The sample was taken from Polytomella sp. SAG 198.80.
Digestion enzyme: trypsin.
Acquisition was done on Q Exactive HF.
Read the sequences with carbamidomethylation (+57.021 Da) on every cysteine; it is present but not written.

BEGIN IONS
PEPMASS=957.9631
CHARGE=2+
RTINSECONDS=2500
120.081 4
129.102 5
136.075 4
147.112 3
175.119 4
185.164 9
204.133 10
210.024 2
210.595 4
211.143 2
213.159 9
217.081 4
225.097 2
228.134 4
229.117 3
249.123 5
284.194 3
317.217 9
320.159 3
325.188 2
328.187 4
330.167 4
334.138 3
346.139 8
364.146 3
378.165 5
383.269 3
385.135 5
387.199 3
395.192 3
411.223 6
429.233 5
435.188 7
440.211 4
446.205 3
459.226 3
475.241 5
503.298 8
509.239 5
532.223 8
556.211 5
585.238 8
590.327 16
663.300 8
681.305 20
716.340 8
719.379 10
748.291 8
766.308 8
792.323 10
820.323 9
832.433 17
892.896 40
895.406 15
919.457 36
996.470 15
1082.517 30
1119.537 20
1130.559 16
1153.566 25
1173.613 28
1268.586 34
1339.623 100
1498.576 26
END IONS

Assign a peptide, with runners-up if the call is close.
VLDTFADAYSNQSWIGK
Assignment confidence: high

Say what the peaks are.
1339.623 = y12; 919.457 = y8; 1268.586 = y11; 1082.517 = y9; 1153.566 = y10; 832.433 = y7; 590.327 = y5; 996.470 = b9; 204.133 = y2; 213.159 = b2; 185.164 = a2; 317.217 = y3; 503.298 = y4; 346.139 = internal DTF-H2O; 435.188 = internal DTFA; 411.223 = b4-H2O; 429.233 = b4; 249.123 = internal TF; 129.102 = y1-H2O; 217.081 = internal DT; 328.187 = b3; 330.167 = internal LDT; 136.075 = imm(Y); 120.081 = imm(F); 147.112 = y1; 334.138 = internal FAD; 364.146 = internal DTF; 229.117 = internal LD; 320.159 = internal TFA; 387.199 = internal SWI

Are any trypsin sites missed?
None.

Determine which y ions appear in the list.
y1, y2, y3, y4, y5, y7, y8, y9, y10, y11 and y12.

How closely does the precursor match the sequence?
Theoretical m/z = 957.9652, thus error = -2.2 ppm.